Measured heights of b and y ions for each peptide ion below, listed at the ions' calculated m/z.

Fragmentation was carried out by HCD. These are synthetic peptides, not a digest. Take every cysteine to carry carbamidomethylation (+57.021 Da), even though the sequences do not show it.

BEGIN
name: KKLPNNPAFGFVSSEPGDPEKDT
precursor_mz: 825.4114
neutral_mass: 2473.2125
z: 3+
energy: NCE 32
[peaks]
120.066 4 (y1)
129.102 42 (b2++)
235.092 5 (y2)
257.197 8 (b2)
295.145 1 (y5++)
348.214 1 (b6++)
363.187 31 (y3)
370.281 23 (b3)
396.740 4 (b7++)
429.696 37 (y8++)
432.259 10 (b8++)
492.230 4 (y4)
505.793 6 (b9++)
534.303 13 (b10++)
581.377 3 (b5)
589.283 100 (y5)
607.838 25 (b11++)
657.372 16 (b12++)
695.420 13 (b6)
700.888 6 (b13++)
704.310 6 (y6)
744.404 3 (b14++)
761.331 6 (y7)
808.925 8 (b15++)
858.384 78 (y8)
863.510 8 (b8)
943.476 3 (b18++)
987.427 4 (y9)
1010.578 5 (b9)
1067.600 9 (b10)
1074.459 8 (y10)
1161.491 17 (y11)
1214.668 9 (b11)
1260.559 4 (y12)
1313.736 1 (b12)
END

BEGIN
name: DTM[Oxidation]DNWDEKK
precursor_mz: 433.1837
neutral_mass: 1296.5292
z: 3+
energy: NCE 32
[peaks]
138.108 8 (y2++)
147.113 60 (y1)
202.629 23 (y3++)
217.082 38 (b2)
260.142 8 (y4++)
275.208 60 (y2)
353.182 13 (y5++)
364.117 8 (b3)
404.250 49 (y3)
410.203 18 (y6++)
467.717 33 (y7++)
479.144 3 (b4)
519.277 100 (y4)
541.235 34 (y8++)
591.758 4 (y9++)
593.187 4 (b5)
705.357 47 (y5)
819.400 18 (y6)
934.427 27 (y7)
END

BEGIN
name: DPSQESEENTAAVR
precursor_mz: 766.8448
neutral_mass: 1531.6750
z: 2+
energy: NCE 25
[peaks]
175.119 21 (y1)
213.087 18 (b2)
274.187 14 (y2)
300.119 18 (b3)
345.224 18 (y3)
416.262 18 (y4)
428.178 26 (b4)
517.309 10 (y5)
557.220 49 (b5)
617.289 12 (y11++)
631.352 20 (y6)
644.252 15 (b6)
660.805 20 (y12++)
709.331 33 (y13++)
760.395 30 (y7)
773.295 8 (b7)
889.437 28 (y8)
902.337 9 (b8)
976.469 100 (y9)
1016.380 3 (b9)
1105.512 86 (y10)
1117.428 4 (b10)
1188.465 5 (b11)
1233.571 20 (y11)
1259.502 4 (b12)
1320.603 27 (y12)
1358.571 8 (b13)
END

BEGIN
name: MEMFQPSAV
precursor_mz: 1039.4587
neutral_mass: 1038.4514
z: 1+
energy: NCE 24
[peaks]
261.090 12 (b2)
373.208 100 (y4)
392.131 28 (b3)
501.267 22 (y5)
539.199 22 (b4)
648.335 7 (y6)
667.258 96 (b5)
764.311 6 (b6)
779.376 5 (y7)
851.343 7 (b7)
922.380 31 (b8)
END